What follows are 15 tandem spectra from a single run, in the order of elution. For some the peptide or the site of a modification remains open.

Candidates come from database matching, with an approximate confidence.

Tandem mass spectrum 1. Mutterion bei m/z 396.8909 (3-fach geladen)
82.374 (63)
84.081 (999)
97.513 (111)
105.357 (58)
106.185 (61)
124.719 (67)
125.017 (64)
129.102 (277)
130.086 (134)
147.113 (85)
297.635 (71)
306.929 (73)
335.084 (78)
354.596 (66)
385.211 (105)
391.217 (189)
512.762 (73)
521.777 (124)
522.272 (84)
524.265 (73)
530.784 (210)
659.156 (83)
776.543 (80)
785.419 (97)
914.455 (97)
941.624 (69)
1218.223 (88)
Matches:
* KKADGTEVNVK [likely, 70%]
Measured neutral mass: 1187.651 Da
Explained peaks: 84.081 imm. K-NH3 | 129.102 b2^2 | 530.784 y10^2 | 391.217 precursor-NH3^3 | 130.086 y1-NH3 | 521.777 b10^2 | 914.455 y9-H2O | 147.113 y1 | 522.272 y10-NH3^2

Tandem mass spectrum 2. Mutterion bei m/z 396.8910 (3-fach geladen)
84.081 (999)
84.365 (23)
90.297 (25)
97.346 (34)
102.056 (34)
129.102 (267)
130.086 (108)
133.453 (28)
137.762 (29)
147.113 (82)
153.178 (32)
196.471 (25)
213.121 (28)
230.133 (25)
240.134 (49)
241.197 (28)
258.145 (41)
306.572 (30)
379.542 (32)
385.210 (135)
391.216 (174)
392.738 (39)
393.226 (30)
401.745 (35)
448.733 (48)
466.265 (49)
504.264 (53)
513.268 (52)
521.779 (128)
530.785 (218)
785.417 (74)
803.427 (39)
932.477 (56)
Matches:
* KKADGTEVNVK [possible, 50%]
Measured neutral mass: 1187.651 Da
Explained peaks: 84.081 imm. K-NH3 | 129.102 b2^2 | 530.785 y10^2 | 391.216 precursor-NH3^3 | 521.779 b10^2 | 130.086 y1-NH3 | 147.113 y1 | 932.477 y9 | 513.268 b10-NH3^2 | 102.056 imm. E

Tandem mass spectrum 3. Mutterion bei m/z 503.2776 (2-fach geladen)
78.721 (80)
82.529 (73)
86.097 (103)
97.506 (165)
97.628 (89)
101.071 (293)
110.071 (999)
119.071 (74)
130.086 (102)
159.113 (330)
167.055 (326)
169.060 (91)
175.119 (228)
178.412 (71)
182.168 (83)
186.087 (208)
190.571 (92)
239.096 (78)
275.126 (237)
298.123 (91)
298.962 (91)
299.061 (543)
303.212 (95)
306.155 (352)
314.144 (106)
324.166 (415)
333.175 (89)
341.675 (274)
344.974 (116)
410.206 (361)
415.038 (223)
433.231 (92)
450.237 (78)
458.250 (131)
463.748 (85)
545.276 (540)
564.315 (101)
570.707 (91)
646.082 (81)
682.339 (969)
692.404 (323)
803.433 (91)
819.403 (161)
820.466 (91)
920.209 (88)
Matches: no peptide assigned
Measured neutral mass: 1004.541 Da

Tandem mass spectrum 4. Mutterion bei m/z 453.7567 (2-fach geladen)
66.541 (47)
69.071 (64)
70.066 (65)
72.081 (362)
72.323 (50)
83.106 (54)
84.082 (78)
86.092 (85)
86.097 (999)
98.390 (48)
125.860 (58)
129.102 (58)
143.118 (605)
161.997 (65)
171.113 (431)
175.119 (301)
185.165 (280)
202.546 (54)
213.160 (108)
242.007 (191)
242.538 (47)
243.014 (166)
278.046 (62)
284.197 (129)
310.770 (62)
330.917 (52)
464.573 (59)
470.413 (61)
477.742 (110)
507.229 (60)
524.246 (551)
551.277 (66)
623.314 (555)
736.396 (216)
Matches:
* AVIVAYDR [likely, 75%]
Measured neutral mass: 905.499 Da
Explained peaks: 86.097 imm. L/I | 143.118 a2 | 623.314 y5 | 524.246 y4 | 171.113 b2 | 72.081 imm. V | 175.119 y1 | 185.165 internal-VI-CO | 736.396 y6 | 284.197 b3 | 213.160 internal-VI

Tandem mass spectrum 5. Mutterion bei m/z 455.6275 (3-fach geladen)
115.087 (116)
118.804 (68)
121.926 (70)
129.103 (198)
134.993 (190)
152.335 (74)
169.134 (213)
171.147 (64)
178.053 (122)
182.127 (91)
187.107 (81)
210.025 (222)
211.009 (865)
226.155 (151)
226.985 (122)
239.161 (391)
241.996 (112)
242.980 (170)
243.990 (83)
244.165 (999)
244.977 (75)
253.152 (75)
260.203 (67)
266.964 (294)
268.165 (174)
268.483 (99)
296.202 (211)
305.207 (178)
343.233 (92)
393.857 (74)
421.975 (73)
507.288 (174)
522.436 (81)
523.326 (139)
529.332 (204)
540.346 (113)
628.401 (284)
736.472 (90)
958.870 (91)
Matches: no confident match
Measured neutral mass: 1363.861 Da

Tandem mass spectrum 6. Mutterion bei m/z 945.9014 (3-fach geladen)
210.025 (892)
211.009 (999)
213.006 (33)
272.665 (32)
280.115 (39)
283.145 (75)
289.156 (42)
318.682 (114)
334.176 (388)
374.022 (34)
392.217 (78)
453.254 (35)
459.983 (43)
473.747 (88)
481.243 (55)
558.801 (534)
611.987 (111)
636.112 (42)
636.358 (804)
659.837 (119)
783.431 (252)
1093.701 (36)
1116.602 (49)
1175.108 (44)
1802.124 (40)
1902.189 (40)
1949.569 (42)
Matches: unassigned
Measured neutral mass: 2834.682 Da

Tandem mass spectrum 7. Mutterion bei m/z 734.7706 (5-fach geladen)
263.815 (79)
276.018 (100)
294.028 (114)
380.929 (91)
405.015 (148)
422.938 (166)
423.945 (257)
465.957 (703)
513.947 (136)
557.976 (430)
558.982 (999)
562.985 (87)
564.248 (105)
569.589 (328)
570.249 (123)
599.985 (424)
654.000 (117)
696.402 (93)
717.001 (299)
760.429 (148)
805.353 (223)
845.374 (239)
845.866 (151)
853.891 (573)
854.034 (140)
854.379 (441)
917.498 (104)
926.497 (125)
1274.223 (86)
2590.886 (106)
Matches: none found
Measured neutral mass: 3668.817 Da

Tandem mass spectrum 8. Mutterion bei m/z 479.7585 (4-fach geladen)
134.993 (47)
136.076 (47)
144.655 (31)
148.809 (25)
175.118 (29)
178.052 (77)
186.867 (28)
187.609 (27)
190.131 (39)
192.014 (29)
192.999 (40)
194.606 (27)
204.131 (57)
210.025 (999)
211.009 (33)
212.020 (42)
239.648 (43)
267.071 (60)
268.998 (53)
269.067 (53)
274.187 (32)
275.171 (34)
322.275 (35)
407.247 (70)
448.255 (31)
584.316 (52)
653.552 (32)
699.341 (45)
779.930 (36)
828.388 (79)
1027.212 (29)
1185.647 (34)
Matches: no peptide assigned
Measured neutral mass: 1915.005 Da

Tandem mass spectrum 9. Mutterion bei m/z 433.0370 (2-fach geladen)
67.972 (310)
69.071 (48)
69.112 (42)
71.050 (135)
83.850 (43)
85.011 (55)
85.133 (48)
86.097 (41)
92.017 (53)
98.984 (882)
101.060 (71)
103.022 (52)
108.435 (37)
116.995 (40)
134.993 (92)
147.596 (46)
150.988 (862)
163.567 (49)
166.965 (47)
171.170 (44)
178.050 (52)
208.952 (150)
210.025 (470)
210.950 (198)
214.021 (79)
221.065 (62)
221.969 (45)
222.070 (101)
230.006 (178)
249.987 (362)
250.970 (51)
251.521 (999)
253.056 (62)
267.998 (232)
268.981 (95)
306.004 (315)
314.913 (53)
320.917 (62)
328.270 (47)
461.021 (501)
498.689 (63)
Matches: unassigned
Measured neutral mass: 864.059 Da

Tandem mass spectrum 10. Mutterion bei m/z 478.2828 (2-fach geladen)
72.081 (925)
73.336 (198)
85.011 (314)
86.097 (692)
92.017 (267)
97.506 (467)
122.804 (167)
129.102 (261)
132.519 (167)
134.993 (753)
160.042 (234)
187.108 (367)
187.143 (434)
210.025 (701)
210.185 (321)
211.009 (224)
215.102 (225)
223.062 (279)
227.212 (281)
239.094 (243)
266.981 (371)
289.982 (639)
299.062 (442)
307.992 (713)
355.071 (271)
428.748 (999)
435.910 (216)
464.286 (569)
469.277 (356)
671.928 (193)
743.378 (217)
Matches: none found
Measured neutral mass: 954.551 Da

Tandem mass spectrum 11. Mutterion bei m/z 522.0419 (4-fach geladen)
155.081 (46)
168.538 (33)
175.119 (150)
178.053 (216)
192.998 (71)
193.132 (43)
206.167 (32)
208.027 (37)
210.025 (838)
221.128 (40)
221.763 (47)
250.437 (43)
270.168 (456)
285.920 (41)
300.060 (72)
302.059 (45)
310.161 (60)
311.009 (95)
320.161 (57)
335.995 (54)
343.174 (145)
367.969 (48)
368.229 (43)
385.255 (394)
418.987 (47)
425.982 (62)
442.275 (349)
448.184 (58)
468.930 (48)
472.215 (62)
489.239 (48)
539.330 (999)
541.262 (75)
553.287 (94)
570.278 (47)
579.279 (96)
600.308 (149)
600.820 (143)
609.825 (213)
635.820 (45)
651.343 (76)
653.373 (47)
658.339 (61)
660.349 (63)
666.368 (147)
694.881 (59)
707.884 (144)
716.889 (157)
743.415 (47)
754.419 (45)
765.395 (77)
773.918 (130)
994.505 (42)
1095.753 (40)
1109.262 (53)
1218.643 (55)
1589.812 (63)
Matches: unidentified
Measured neutral mass: 2084.138 Da

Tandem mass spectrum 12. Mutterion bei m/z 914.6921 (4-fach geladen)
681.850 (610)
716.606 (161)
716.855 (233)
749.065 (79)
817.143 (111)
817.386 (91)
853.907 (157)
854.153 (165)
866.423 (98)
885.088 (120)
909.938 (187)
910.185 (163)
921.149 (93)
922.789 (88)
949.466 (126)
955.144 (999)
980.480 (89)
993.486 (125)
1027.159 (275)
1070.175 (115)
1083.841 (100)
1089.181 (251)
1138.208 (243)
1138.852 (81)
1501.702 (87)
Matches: no peptide assigned
Measured neutral mass: 3654.739 Da

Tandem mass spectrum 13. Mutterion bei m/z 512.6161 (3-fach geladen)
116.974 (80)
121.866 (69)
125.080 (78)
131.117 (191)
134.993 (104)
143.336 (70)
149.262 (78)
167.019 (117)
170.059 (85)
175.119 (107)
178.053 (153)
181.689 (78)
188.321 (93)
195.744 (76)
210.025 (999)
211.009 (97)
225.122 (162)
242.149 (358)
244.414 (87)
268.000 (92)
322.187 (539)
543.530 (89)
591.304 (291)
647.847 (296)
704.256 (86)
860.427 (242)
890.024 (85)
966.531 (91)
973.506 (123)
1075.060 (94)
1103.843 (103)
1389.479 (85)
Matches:
* LQLPSGVFTRDFR [probable, 90%]
Mods: none
Matched intensity: 33%
Measured neutral mass: 1534.826 Da
Explained peaks: 322.187 y2 | 242.149 b2 | 647.847 y11^2 | 591.304 y10^2 | 225.122 b2-NH3 | 175.119 y1

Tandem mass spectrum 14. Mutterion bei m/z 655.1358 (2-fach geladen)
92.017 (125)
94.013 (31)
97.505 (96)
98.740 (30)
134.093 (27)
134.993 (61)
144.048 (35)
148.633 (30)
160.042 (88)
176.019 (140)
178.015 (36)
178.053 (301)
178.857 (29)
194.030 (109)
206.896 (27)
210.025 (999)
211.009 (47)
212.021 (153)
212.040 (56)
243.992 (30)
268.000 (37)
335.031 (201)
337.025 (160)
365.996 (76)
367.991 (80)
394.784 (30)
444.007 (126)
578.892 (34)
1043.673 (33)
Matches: none found
Measured neutral mass: 1308.257 Da

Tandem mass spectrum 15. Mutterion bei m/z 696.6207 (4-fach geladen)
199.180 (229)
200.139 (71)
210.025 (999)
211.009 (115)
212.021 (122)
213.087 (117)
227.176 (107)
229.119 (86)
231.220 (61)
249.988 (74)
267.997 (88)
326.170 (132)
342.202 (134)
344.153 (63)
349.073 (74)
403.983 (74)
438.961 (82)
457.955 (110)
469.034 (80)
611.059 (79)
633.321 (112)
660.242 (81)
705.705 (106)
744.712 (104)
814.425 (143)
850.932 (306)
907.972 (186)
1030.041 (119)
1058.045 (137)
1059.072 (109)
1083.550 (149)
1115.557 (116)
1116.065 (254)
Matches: no reliable match
Measured neutral mass: 2782.454 Da

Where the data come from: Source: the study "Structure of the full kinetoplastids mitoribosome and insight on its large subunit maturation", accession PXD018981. Organisms in this study: Leishmania tarentolae and Trypanosoma cruzi cruzi. Proteins were proteolysed with trypsin. MS instrument: Q Exactive.